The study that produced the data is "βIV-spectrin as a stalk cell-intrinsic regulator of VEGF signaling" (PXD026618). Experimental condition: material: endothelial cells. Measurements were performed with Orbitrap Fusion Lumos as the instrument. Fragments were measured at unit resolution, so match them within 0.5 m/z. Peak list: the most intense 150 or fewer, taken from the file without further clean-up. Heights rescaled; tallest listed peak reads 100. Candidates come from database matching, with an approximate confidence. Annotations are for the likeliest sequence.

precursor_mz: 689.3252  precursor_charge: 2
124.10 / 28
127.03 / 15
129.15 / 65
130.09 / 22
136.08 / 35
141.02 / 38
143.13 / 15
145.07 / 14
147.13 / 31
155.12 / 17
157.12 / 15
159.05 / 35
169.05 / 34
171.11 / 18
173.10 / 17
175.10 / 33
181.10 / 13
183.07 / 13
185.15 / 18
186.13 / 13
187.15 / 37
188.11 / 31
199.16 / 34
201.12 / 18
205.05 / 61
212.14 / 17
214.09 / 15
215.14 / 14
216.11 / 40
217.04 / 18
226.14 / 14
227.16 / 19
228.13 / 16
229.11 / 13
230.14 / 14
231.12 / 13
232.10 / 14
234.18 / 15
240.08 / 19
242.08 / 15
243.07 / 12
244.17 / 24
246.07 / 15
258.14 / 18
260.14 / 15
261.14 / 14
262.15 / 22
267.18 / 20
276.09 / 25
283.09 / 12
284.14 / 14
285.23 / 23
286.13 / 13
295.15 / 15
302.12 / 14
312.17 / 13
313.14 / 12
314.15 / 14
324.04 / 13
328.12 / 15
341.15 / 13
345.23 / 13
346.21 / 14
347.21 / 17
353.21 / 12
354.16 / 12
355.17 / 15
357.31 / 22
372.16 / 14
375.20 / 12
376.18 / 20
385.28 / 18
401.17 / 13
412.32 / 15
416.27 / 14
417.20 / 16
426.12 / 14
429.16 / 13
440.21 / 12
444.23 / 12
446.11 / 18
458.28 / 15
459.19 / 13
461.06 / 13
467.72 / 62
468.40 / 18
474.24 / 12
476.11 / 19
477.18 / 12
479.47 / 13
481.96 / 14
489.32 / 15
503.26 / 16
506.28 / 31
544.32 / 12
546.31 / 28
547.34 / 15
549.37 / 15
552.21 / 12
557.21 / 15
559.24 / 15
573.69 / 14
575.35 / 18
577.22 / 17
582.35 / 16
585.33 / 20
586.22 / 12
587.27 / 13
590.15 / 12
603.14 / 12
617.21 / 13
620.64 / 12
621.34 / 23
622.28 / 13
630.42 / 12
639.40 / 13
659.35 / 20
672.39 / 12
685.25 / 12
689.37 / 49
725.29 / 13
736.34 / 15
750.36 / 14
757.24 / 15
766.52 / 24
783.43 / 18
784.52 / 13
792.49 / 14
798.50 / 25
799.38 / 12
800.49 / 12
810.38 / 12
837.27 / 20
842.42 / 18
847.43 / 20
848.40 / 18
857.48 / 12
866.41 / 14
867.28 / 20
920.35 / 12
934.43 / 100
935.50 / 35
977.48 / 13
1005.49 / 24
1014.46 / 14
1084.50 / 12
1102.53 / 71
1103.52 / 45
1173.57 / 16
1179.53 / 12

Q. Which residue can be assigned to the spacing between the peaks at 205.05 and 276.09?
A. The residue mass of alanine (A) is 71.04, which matches the gap of 71.04.

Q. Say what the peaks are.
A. y1 +R = 175.10, y2 +A = 246.07, y4 +LF = 506.28, y5 +D = 621.34, y6 +D = 736.34, y8 +PT = 934.43, y8++ = 467.72, y9 +A = 1005.49, y10 +P = 1102.53, y11 +A = 1173.57, b2 +GM(ox) = 205.05, b3 +A = 276.09, b5 +PA = 444.23, b8 +PTD = 757.24, y1-H2O = 157.12, y3-H2O = 375.20, y3-NH3 = 376.18, b3-H2O = 258.14, b4-H2O = 355.17, b5-H2O = 426.12, y8 13C = 935.50, y10 13C = 1103.52

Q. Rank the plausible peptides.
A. GM(ox)APAPTDDLFAR
Conf.: 99%

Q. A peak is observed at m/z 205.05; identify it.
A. m/z 205.05 is b2: the first 2 residues (GM), charge 1+.